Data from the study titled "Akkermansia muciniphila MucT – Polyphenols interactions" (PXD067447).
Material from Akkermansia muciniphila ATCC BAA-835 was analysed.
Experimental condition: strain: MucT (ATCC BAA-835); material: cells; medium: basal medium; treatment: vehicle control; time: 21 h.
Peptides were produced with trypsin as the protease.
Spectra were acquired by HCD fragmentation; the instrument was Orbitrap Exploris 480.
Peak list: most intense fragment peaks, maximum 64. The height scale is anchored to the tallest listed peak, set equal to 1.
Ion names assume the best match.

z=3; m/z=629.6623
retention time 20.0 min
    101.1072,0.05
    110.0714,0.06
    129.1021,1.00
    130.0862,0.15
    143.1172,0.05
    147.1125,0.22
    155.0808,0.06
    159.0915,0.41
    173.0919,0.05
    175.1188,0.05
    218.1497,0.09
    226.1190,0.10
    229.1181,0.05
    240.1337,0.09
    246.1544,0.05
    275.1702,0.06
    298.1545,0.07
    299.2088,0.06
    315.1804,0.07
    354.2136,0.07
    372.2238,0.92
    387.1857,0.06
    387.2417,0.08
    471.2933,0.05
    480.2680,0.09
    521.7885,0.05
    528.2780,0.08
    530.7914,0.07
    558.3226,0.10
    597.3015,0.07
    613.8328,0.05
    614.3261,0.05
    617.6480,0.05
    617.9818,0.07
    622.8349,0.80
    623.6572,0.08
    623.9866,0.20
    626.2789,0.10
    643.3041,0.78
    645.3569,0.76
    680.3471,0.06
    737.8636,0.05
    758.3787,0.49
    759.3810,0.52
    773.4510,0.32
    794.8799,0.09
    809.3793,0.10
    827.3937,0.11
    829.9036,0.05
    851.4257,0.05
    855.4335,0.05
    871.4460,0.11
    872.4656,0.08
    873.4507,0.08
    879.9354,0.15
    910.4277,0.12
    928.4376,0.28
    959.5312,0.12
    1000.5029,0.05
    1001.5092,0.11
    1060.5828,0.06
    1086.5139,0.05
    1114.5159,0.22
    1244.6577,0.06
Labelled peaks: {"147.1125": "y1", "218.1497": "y2", "275.1702": "y3", "372.2238": "y4", "471.2933": "y5", "558.3226": "y6", "645.3569": "y7", "773.4510": "y8", "959.5312": "y9", "480.2680": "y9²⁺", "1060.5828": "y10", "530.7914": "y10²⁺", "1244.6577": "y12", "622.8349": "y12²⁺", "680.3471": "y13²⁺", "737.8636": "y14²⁺", "794.8799": "y15²⁺", "851.4257": "y16²⁺", "879.9354": "y17²⁺", "299.2088": "b3", "528.2780": "b5", "643.3041": "b6", "827.3937": "b8", "928.4376": "b9", "1114.5159": "b10", "758.3787": "b14²⁺", "129.1021": "y1-H2O", "130.0862": "y1-NH3", "354.2136": "y4-H2O", "521.7885": "y10-H2O²⁺", "613.8328": "y12-H2O²⁺", "614.3261": "y12-NH3²⁺", "626.2789": "b6-NH3", "809.3793": "b8-H2O", "910.4277": "b9-H2O", "101.1072": "a1", "1086.5139": "a10", "623.6572": "parent-H2O³⁺", "623.9866": "parent-NH3³⁺", "155.0808": "internal PG", "226.1190": "internal PGA", "315.1804": "internal WK", "159.0915": "imm(W)"}
Best match: KGINDDPSTWKSSVPGAK
Match probability: 99%
Elemental formula: C82H131N23O28
Matched intensity: 83%
Bonds covered: 16 of 17
Source protein: Iron-sulfur cluster carrier protein (Amuc_2037, B2UP76)
Position in protein: 92-109
Organism: Akkermansia muciniphila